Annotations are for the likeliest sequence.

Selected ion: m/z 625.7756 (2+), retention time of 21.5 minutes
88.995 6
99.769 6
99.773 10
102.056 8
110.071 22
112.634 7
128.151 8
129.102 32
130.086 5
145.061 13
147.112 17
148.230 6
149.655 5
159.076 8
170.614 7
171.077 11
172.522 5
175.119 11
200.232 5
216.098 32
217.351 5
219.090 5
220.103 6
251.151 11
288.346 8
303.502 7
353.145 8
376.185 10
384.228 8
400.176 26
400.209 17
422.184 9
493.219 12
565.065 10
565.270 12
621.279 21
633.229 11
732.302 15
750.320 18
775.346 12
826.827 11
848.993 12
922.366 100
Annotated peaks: 175.119 is y1, 422.184 is y3, 493.219 is y4, 621.279 is y5, 750.320 is y6, 922.366 is y8, 145.061 is b2, 216.098 is b3, 732.302 is y6-H2O, 102.056 is immonium E
ID: SGALGDEQASC(+57.02)R, secure
Mods: carbamidomethylation on C11 | Calculated mass: 1249.5357 Da | Precursor mass error: +0.7 ppm | Bond coverage: 8 of 11 | Observed mass: 1249.537 Da

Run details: The sample was sourced from Schistosoma mansoni. The sample: material: esophageal fragment; time: adult, 45 days after mouse infection. Cleavage enzyme: trypsin.